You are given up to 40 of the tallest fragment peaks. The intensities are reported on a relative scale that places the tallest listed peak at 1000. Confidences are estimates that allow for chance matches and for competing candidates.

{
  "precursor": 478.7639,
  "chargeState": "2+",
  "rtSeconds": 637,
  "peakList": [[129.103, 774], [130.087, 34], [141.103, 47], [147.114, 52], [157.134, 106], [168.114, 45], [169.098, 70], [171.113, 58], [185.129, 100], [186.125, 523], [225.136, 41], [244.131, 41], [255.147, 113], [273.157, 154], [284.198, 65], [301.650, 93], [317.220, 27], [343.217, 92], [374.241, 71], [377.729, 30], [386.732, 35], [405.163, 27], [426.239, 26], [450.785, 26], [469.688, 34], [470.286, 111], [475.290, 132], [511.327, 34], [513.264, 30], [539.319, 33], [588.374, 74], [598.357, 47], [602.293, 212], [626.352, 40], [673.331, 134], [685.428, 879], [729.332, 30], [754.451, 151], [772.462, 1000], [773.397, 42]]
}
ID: AIVAPESNR (tentative)
Neutral mass: 955.513 Da
Marked peaks: y5 (602.293), y6 (673.331), a2 (157.134), b2 (185.129), y5^2 (301.650), b3 (284.198)

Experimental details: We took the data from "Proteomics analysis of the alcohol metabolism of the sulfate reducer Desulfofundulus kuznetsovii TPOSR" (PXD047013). Species of origin: Desulfofundulus sp. TPOSR. Sample conditions: strain: TPOSR (DSM 110707); genome: GCF_011393055.1; material: cells; time: mid-exponential phase. The protease here was trypsin. Spectra were acquired by HCD fragmentation; the instrument was Orbitrap Exploris 480.